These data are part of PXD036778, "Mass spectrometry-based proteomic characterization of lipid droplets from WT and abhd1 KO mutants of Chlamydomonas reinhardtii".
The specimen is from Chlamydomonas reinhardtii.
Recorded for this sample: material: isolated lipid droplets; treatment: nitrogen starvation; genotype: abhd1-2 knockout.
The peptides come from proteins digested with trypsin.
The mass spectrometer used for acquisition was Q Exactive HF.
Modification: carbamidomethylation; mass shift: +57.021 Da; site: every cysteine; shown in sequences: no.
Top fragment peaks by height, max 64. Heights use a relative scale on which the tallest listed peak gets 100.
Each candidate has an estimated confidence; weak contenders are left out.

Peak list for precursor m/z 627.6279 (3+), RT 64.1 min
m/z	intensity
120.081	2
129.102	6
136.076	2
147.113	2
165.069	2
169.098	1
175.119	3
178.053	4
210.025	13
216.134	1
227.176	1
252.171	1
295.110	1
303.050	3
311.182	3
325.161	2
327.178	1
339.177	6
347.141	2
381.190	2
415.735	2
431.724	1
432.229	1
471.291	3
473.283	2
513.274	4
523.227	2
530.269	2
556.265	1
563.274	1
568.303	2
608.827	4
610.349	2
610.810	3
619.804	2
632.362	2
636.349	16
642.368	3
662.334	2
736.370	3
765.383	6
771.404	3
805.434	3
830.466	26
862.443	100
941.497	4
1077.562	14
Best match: M[Oxidation]QAFM[Oxidation]YSKPEYANLR (99%)
Modifications: oxidation on M1 and oxidation on M5
Chemical formula: C83H125N21O25S2
Calculated monoisotopic mass: 1879.8597 Da
Mass error: +1.2 ppm
Explained intensity: 56%
Bond coverage: 7 of 14
Protein match: Uncharacterized protein (CHLRE_01g017050v5, A0A2K3E5T9)
Species: Chlamydomonas reinhardtii
Neutral mass: 1879.862 Da
Stretches of unproven order: M1-A3, F4-Y6, S7-K8, A12-L14
Fragment assignments:
ion	m/z
y(7)	862.44
y(5)	636.35
y(9)	1077.56
y(6)	765.38
y(1)	175.12
Imm-Y	136.08
y(4)	473.28
Imm-F	120.08
b(3)	347.14
y(7)++ iso1	432.23
y(7)++	431.72
SK internal	216.13
FM[Oxidation] internal	295.11